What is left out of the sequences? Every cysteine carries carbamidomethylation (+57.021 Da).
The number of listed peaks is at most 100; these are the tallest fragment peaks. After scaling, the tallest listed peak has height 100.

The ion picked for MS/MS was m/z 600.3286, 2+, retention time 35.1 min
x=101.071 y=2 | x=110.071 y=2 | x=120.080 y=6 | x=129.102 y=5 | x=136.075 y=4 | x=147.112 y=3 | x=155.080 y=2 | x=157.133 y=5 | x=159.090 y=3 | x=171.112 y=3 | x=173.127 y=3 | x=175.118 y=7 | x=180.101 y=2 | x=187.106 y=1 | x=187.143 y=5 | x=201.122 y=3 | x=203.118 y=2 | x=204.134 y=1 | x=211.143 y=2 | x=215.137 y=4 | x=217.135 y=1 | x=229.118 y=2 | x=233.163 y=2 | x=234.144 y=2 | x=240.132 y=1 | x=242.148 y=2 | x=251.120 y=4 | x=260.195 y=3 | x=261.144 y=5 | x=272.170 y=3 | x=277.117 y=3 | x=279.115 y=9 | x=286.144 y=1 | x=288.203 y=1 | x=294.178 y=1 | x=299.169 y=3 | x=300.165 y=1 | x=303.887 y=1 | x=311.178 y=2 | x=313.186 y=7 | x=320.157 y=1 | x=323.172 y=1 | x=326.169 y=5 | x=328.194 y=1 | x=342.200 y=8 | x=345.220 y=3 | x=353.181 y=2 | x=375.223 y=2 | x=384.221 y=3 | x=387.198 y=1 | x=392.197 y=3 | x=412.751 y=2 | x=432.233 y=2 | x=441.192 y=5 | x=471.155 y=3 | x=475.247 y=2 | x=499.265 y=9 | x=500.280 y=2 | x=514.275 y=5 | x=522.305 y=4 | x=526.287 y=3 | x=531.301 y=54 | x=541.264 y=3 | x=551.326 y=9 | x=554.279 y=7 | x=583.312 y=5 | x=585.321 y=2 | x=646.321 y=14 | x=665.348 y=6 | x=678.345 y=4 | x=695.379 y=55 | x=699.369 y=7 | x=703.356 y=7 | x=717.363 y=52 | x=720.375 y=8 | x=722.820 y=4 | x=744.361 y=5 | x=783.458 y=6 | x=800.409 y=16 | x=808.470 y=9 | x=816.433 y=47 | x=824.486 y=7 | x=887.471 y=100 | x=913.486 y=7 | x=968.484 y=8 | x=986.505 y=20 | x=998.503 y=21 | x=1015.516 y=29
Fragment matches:
175.12: y1
288.20: y2
345.22: y3
531.30: y4
646.32: y5
717.36: y6
816.43: y7
887.47: y8
1015.52: y9
313.19: b3
384.22: b4
328.19: y3-NH3
514.28: y4-NH3
998.50: y9-NH3
499.27: y9-H2O++
157.13: a2
171.11: int AV
242.15: int LQ
299.17: int QAV
101.07: Imm-Q
159.09: Imm-W
Likeliest peptide: ALQAVADWGLR (prob. 99%)
PTMs: none | Chemical formula: C54H86N16O15 | Calculated monoisotopic mass: 1198.6459 Da | Precursor error: -2.7 ppm | Backbone bonds with an ion: 9 of 10 | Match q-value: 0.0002 | Protein: Uncharacterized protein (PPAR00522_LOCUS296, A0A7S0YD35) | Residues the ladder does not order: A1-L2

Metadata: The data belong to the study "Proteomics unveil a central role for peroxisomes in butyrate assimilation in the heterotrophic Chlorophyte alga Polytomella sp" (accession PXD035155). The analysed material came from Polytomella sp. SAG 198.80. Recorded for this sample: strain: SAG 198.80; material: cells; medium: HAP medium with acetate (1 gC/L); time: exponential growth phase. Digest: trypsin. Acquisition instrument: Q Exactive HF.